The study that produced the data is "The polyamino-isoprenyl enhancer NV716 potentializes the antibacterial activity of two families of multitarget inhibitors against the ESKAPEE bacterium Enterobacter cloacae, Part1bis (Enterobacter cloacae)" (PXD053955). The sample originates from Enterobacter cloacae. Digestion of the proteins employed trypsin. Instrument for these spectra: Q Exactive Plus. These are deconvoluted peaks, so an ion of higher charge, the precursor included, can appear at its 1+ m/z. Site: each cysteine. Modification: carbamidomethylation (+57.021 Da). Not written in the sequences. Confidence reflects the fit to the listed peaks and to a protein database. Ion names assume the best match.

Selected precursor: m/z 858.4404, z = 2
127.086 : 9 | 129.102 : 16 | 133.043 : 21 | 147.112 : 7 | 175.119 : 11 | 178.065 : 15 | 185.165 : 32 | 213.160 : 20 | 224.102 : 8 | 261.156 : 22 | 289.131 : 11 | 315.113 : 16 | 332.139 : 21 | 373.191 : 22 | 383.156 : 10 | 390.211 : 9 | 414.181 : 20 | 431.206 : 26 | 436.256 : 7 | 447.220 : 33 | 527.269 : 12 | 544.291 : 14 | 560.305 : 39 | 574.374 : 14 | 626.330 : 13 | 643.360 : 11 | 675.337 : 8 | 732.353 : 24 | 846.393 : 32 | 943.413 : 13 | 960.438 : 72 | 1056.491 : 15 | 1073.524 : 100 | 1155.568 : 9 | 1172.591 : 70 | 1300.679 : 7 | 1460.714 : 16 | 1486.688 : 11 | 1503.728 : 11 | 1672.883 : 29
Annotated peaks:
147.11 → y1 +K
261.16 → y2 +N
447.22 → y4 +GE
560.31 → y5 +L
675.34 → y6 +D
732.35 → y7 +G
846.39 → y8 +N
960.44 → y9 +N
1073.52 → y10 +L
1172.59 → y11 +V
1503.73 → y13 +CK(carb)
213.16 → b2 +VI
373.19 → b3 +C
544.29 → b4 +K(carb)
643.36 → b5 +V
129.10 → y1-H2O
943.41 → y9-NH3
1056.49 → y10-NH3
1155.57 → y11-NH3
1486.69 → y13-NH3
527.27 → b4-NH3
626.33 → b5-NH3
185.17 → a2
332.14 → internal CK(carb)
431.21 → internal CK(carb)V
133.04 → C(cam) immonium
Candidate: VICK(carb)VLNNGDLGENK 90%
Elemental formula: C71H122N22O25S
Precursor error: -0.6 ppm
Bond coverage: 12 of 14
Residues the ladder does not order: V1-I2, G12-E13